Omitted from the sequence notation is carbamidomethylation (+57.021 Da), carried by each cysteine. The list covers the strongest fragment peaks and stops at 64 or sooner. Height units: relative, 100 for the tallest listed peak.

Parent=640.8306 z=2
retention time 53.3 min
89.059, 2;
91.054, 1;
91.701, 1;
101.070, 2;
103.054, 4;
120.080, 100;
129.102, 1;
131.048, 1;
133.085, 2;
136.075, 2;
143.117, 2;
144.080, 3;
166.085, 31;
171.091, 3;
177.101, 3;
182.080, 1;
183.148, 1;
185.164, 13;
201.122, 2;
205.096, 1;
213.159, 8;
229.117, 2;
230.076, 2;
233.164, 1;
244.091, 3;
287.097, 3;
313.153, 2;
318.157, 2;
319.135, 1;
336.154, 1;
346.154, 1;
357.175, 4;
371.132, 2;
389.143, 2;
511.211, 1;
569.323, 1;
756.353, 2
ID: LVIDQIDNGFF, probability 0.45
Observed mass: 1279.647 Da
Annotation:
101.070 → imm. Q
120.080 → imm. F
166.085 → y1
177.101 → internal GF-CO
185.164 → a2
201.122 → internal ID-CO
205.096 → internal GF
213.159 → b2
229.117 → internal ID
230.076 → internal DN
244.091 → internal DQ
287.097 → internal DNG
313.153 → y2
357.175 → internal IDQ
569.323 → b5

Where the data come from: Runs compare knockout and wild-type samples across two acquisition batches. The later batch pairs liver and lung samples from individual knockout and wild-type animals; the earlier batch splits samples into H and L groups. The proteins underwent trypsin digestion. The technique used to fragment the peptides was HCD.